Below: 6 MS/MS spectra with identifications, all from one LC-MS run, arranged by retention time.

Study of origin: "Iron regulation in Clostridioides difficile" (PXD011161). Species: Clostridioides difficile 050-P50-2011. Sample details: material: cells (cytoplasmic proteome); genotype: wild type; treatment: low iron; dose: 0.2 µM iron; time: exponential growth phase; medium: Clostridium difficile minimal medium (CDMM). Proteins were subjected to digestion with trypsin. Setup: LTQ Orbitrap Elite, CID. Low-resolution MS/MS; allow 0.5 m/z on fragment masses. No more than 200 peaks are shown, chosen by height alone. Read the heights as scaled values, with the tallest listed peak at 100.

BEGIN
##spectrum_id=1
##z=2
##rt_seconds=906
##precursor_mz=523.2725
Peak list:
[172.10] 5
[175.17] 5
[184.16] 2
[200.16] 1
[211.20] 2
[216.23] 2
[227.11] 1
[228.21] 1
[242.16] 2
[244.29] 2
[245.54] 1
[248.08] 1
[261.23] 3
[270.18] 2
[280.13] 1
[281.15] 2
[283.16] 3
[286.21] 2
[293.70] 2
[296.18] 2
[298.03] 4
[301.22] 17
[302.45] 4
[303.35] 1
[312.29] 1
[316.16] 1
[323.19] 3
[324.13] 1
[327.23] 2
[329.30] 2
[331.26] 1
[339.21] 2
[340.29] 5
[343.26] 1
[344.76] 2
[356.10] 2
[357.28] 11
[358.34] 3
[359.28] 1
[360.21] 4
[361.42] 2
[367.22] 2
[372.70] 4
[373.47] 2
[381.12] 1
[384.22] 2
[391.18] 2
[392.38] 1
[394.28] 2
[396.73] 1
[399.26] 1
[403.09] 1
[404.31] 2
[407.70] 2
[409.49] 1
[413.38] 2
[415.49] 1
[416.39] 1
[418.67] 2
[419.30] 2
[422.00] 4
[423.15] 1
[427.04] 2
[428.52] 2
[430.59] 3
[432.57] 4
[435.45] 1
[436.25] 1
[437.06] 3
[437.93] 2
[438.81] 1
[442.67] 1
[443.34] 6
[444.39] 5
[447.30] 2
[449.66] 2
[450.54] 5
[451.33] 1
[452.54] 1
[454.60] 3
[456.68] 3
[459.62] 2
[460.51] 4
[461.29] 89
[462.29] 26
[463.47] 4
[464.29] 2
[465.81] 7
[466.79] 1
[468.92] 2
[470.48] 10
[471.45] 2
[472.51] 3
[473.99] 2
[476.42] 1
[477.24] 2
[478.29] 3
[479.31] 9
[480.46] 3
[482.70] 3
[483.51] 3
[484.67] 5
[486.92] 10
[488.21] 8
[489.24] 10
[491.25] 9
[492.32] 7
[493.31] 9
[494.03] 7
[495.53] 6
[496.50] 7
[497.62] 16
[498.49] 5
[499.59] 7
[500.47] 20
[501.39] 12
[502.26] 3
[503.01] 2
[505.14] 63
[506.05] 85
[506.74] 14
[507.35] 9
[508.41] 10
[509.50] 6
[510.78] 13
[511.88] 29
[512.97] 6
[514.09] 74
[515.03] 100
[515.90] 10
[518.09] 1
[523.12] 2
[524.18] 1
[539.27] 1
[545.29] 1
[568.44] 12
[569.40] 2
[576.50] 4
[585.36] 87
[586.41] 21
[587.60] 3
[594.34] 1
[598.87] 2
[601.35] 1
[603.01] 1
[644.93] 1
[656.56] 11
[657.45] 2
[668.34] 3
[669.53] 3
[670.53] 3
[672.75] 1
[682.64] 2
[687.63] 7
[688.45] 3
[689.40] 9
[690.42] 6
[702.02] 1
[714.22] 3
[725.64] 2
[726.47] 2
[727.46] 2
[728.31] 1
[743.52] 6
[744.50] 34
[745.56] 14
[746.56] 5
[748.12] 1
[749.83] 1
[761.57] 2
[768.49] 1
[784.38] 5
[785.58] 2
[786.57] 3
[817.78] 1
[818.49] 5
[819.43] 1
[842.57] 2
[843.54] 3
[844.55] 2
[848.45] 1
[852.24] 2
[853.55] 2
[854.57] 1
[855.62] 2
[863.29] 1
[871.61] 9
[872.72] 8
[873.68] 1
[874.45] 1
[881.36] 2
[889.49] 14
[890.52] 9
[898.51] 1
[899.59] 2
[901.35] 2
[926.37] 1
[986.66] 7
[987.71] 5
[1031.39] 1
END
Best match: RAEIDASQR
Match probability: 0.99
Annotated peaks:
m/z 175.17: y1
m/z 329.30: a3
m/z 340.29: b3-NH3
m/z 357.28: b3
m/z 358.34: b3 isotope
m/z 443.34: y4-H2O
m/z 461.29: y4
m/z 462.29: y4 isotope
m/z 470.48: b4
m/z 471.45: b4 isotope
m/z 514.09: p-H2O++
m/z 585.36: b5
m/z 586.41: b5 isotope
m/z 689.40: y6
m/z 726.47: b7-NH3
m/z 743.52: b7
m/z 818.49: y7
m/z 819.43: y7 isotope
m/z 889.49: y8
m/z 890.52: y8 isotope

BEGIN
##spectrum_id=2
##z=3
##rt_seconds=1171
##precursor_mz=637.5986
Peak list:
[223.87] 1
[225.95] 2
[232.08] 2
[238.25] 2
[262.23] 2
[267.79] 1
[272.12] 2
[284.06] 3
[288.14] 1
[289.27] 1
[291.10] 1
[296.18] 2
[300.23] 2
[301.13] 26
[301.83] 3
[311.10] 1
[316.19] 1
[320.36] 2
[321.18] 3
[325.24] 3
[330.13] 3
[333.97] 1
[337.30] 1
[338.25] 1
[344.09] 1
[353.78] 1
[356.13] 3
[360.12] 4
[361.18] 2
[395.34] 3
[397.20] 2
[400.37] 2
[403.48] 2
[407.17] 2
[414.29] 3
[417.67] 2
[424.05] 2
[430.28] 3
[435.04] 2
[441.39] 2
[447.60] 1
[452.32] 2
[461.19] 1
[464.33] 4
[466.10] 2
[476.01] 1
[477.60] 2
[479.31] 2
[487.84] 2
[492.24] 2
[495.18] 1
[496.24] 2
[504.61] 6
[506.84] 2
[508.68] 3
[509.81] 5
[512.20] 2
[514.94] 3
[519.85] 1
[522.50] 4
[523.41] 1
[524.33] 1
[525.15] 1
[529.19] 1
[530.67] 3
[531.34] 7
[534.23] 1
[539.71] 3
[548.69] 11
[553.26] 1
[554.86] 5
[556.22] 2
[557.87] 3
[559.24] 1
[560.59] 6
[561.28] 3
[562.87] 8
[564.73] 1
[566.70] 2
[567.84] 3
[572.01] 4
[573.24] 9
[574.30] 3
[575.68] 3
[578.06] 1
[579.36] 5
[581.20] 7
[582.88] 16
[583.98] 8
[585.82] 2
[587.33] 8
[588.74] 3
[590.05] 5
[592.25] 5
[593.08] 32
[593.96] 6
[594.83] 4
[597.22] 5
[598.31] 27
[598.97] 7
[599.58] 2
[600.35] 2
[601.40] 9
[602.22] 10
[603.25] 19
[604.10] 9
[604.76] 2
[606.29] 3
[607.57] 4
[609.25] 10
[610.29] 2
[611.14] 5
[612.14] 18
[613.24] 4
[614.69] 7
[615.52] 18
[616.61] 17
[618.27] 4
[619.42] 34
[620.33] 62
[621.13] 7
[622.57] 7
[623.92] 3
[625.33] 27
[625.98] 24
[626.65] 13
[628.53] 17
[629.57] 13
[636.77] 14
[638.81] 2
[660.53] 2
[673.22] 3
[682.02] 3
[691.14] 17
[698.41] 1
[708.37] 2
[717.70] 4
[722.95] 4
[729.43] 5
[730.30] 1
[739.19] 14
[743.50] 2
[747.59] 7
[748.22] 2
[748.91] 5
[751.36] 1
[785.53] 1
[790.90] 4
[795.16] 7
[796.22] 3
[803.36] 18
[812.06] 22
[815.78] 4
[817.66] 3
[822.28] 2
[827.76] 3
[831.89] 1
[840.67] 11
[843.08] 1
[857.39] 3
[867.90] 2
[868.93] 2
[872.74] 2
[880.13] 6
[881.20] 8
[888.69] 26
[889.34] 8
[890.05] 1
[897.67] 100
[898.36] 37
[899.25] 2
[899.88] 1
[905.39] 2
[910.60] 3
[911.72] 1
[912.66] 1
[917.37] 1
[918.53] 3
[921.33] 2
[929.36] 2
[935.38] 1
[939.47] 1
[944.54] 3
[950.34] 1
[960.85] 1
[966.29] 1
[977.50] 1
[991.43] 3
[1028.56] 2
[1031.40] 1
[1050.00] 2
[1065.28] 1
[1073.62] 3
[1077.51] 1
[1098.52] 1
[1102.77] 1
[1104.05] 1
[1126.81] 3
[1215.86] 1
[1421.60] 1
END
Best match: TGTDENTDSKDSENQGNV
Match probability: 0.98
Annotated peaks:
m/z 531.34: y5
m/z 582.88: b11++
m/z 618.27: b6
m/z 626.65: b12++
m/z 691.14: b13++ or a7
m/z 739.19: b14-H2O++ or b14-NH3++
m/z 812.06: b15++
m/z 840.67: b16++
m/z 897.67: b17++
m/z 921.33: b9

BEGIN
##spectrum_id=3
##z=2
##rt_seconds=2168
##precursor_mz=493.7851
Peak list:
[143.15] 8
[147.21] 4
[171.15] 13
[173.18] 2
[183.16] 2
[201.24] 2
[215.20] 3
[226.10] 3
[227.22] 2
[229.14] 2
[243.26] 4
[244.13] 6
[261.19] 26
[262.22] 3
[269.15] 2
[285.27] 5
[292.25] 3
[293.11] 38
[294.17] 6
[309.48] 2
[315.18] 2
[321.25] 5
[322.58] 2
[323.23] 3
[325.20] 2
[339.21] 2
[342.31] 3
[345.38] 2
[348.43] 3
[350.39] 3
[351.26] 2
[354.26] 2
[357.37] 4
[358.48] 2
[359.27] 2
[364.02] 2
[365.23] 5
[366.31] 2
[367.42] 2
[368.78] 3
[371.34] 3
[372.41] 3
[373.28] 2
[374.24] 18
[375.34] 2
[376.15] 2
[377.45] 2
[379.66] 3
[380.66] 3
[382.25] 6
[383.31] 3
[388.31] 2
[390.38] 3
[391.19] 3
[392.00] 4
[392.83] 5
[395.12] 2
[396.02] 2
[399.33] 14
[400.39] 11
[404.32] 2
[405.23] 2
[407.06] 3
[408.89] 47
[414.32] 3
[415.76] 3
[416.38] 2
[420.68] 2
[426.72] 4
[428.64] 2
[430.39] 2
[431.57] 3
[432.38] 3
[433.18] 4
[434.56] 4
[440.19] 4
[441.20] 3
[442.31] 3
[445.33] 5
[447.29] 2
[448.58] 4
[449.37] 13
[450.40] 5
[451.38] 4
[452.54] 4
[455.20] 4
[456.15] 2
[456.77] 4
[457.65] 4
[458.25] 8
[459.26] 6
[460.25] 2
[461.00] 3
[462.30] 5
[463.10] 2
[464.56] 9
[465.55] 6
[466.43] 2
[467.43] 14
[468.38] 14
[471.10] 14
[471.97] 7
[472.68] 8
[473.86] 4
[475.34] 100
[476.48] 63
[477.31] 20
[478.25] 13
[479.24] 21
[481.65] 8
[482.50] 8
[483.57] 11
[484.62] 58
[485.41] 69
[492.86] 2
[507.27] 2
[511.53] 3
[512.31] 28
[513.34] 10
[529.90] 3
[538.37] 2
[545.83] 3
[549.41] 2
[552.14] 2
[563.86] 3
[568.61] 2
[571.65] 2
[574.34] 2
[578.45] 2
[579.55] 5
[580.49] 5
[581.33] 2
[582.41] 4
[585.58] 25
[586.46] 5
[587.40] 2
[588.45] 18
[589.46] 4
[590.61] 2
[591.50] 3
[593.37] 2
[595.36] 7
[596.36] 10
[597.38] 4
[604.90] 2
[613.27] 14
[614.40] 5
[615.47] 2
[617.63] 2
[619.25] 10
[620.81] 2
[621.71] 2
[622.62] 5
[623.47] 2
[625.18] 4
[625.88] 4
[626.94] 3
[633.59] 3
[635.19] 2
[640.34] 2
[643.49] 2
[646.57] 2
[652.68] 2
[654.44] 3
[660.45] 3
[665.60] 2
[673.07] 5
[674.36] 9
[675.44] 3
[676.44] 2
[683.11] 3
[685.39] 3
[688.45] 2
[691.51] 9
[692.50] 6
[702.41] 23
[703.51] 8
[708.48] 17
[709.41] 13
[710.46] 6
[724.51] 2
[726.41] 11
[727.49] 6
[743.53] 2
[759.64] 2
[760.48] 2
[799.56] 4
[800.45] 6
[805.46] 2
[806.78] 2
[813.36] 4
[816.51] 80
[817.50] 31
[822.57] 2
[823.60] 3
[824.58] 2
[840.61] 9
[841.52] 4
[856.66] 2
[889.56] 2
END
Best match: GINNLTINK
Match probability: 0.99
Annotated peaks:
m/z 143.15: a2
m/z 147.21: y1
m/z 171.15: b2
m/z 261.19: y2
m/z 285.27: b3
m/z 374.24: y3
m/z 375.34: y3 isotope
m/z 382.25: b4-NH3
m/z 399.33: b4
m/z 408.89: y7++
m/z 475.34: y4
m/z 484.62: p-H2O++
m/z 512.31: b5
m/z 513.34: b5 isotope
m/z 588.45: y5
m/z 589.46: y5 isotope
m/z 595.36: b6-H2O
m/z 596.36: b6-NH3
m/z 597.38: b6-NH3 isotope
m/z 613.27: b6
m/z 614.40: b6 isotope
m/z 702.41: y6
m/z 703.51: y6 isotope
m/z 708.48: b7-H2O
m/z 726.41: b7
m/z 727.49: b7 isotope
m/z 816.51: y7
m/z 817.50: y7 isotope
m/z 840.61: b8
m/z 841.52: b8 isotope

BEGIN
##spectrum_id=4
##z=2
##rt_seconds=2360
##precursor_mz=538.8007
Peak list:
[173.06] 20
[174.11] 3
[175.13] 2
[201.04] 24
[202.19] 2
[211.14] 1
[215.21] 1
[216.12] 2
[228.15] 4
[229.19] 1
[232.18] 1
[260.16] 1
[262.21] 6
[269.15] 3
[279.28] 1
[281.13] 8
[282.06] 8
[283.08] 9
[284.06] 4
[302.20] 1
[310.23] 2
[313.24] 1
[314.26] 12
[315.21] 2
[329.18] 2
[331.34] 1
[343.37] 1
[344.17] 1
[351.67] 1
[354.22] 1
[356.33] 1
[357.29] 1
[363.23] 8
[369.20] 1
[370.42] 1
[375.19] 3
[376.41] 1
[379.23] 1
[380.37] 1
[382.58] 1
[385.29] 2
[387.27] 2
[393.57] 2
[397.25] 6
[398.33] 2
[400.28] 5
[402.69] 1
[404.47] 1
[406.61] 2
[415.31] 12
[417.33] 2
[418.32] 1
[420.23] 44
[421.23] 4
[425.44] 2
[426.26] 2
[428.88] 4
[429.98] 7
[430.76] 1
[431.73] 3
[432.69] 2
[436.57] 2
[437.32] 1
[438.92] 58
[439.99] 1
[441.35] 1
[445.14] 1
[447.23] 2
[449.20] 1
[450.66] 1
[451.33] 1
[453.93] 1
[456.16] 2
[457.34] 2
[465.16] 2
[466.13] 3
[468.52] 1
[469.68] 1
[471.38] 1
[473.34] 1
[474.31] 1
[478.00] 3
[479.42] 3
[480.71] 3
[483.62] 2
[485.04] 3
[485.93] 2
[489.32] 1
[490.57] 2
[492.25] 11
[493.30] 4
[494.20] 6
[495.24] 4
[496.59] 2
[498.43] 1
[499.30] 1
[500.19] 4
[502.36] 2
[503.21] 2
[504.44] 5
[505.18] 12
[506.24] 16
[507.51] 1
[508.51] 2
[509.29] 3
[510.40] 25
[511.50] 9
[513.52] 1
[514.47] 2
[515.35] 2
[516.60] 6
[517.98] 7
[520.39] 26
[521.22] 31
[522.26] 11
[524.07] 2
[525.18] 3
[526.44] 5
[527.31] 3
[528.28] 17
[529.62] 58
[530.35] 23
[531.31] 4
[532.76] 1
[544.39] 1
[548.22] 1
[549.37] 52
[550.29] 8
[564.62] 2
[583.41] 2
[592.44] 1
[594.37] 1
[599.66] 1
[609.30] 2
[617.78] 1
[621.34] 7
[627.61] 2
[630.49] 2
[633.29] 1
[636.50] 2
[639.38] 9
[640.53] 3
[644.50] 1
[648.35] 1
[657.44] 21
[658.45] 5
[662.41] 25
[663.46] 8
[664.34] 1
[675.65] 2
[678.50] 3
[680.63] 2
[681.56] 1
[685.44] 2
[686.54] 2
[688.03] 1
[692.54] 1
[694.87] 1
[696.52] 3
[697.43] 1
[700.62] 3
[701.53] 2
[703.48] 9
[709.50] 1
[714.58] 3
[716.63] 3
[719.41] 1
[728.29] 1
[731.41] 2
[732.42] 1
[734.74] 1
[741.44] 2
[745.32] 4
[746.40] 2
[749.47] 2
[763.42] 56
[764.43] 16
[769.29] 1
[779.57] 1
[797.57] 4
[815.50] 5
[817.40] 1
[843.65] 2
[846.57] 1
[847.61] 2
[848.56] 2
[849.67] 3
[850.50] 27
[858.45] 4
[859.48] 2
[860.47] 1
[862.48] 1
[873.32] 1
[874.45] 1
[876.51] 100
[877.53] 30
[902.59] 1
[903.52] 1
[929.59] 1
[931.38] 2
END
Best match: TVITLEGTSR
Match probability: 0.99
Annotated peaks:
m/z 173.06: a2
m/z 201.04: b2
m/z 262.21: y2
m/z 314.26: b3
m/z 363.23: y3
m/z 397.25: b4-H2O
m/z 398.33: b4-H2O isotope
m/z 415.31: b4
m/z 420.23: y4
m/z 421.23: y4 isotope
m/z 438.92: y8++
m/z 510.40: b5-H2O
m/z 511.50: b5-H2O isotope
m/z 528.28: b5
m/z 529.62: p-H2O++
m/z 549.37: y5
m/z 550.29: y5 isotope
m/z 639.38: b6-H2O
m/z 640.53: b6-H2O isotope
m/z 657.44: b6
m/z 658.45: b6 isotope
m/z 662.41: y6
m/z 663.46: y6 isotope
m/z 696.52: b7-H2O
m/z 697.43: b7-H2O isotope
m/z 714.58: b7
m/z 763.42: y7
m/z 764.43: y7 isotope
m/z 797.57: b8-H2O
m/z 815.50: b8
m/z 876.51: y8
m/z 877.53: y8 isotope

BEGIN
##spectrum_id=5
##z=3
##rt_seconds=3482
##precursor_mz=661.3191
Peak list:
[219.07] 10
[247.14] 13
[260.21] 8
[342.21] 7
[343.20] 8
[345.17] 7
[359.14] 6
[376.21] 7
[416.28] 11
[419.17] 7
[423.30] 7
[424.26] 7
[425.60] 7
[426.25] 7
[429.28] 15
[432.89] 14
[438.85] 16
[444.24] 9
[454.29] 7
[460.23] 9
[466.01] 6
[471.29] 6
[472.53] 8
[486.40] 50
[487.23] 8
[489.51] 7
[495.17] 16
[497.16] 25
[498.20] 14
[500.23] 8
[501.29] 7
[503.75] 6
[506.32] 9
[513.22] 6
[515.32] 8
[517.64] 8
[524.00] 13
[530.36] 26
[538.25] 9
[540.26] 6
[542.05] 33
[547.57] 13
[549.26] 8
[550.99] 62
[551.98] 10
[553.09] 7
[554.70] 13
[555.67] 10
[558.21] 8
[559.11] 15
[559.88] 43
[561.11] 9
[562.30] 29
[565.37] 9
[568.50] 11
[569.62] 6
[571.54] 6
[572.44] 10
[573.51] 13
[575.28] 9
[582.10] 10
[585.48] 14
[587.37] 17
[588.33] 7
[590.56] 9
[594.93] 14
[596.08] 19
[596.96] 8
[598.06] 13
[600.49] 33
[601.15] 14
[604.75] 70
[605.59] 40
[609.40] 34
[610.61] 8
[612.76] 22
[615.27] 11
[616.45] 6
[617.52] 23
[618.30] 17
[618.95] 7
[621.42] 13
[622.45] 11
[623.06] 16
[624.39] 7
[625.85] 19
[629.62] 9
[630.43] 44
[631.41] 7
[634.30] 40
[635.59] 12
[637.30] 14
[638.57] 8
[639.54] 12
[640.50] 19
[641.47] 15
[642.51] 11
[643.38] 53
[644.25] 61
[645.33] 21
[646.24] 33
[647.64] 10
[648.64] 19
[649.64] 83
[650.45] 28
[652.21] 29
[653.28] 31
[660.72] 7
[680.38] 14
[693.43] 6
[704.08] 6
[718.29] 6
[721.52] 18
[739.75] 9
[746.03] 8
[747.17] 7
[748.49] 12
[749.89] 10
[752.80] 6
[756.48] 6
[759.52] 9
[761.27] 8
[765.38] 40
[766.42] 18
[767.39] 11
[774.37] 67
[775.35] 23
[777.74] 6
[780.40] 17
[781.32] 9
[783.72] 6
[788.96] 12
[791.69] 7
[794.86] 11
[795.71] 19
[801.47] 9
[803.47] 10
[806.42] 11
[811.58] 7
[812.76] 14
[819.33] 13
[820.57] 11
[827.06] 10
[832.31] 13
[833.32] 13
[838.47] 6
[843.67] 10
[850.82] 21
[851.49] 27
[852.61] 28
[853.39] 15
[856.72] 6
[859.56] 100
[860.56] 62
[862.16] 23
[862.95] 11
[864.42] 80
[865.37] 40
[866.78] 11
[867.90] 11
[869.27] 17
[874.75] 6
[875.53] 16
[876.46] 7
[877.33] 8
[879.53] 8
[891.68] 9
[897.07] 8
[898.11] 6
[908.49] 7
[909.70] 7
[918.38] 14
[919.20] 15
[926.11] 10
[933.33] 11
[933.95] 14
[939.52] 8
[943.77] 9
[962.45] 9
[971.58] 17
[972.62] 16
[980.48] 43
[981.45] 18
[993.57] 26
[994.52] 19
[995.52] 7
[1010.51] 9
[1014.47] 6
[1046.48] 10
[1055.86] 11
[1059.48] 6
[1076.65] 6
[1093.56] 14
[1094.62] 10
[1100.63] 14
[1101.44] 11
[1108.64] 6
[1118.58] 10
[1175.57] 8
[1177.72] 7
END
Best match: VFEM[+15.9949]ELVENTDENGVLK
Match probability: 0.99
Annotated peaks:
m/z 247.14: b2
m/z 260.21: y2
m/z 376.21: b3
m/z 416.28: y4
m/z 530.36: y5
m/z 559.88: y10++
m/z 604.75: b10++
m/z 609.40: y11++
m/z 634.30: b5-H2O
m/z 652.21: b5
m/z 653.28: b11-H2O++
m/z 765.38: b6
m/z 766.42: b6 isotope
m/z 774.37: y7
m/z 775.35: y7 isotope
m/z 862.16: b15++
m/z 864.42: b7
m/z 865.37: b7 isotope
m/z 875.53: y8
m/z 876.46: y8 isotope
m/z 918.38: b16++
m/z 993.57: b8
m/z 994.52: b8 isotope
m/z 1118.58: y10

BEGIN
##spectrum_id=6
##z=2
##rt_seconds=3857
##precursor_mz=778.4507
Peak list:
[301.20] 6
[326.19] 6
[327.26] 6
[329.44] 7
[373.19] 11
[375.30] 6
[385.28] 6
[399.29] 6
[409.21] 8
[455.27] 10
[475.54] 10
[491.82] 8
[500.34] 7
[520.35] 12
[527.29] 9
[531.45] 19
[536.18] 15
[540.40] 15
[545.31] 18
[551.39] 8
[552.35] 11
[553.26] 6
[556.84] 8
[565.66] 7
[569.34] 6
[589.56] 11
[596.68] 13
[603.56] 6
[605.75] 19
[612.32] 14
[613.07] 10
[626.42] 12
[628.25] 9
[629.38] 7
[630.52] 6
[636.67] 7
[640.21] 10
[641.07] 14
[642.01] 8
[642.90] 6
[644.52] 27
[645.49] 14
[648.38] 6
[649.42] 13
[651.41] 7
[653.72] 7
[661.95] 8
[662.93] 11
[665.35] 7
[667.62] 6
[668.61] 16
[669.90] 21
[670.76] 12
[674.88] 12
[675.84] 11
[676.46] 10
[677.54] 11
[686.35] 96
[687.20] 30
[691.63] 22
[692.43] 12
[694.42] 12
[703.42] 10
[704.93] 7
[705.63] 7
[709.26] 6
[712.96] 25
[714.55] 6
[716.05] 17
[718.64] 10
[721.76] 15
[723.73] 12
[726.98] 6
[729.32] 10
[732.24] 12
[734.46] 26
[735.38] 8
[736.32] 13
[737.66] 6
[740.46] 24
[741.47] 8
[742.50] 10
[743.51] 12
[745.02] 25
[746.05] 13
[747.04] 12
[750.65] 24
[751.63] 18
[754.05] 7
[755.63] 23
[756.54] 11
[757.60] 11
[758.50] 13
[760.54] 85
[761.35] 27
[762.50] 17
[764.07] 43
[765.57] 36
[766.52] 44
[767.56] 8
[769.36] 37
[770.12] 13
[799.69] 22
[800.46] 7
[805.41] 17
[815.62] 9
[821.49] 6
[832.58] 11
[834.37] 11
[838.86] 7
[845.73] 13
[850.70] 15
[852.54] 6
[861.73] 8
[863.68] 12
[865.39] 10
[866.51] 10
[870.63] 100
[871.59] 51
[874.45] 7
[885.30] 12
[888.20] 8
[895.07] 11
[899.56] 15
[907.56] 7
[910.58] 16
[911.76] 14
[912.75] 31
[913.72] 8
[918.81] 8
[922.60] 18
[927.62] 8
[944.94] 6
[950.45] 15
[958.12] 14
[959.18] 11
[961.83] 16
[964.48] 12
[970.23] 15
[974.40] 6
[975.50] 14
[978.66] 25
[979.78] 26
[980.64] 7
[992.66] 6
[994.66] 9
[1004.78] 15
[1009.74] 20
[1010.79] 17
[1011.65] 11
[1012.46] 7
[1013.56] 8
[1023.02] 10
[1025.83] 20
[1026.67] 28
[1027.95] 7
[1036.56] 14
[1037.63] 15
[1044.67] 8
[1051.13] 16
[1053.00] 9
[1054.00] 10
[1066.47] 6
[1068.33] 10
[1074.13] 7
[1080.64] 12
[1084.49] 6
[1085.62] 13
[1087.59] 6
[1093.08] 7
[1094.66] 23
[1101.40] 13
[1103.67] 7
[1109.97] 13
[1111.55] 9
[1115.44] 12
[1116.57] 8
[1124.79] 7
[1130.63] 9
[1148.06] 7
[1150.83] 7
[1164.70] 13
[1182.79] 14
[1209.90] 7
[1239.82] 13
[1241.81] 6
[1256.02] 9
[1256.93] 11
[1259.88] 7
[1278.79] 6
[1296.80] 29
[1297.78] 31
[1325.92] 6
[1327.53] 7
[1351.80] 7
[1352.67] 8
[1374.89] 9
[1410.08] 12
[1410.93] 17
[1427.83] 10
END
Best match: KGDTEILIPISEIK
Match probability: 0.99
Annotated peaks:
m/z 301.20: b3
m/z 385.28: b4-NH3
m/z 531.45: b5
m/z 589.56: y5
m/z 626.42: b6-H2O
m/z 644.52: b6
m/z 645.49: b6 isotope
m/z 686.35: y6 or y12++
m/z 740.46: b7-NH3
m/z 741.47: b7-NH3 isotope
m/z 769.36: p-H2O++
m/z 799.69: y7
m/z 852.54: b8-H2O
m/z 870.63: b8
m/z 871.59: b8 isotope
m/z 912.75: y8
m/z 913.72: y8 isotope
m/z 1025.83: y9
m/z 1080.64: b10
m/z 1150.83: b11-NH3
m/z 1256.02: y11
m/z 1278.79: b12-H2O
m/z 1296.80: b12
m/z 1427.83: y13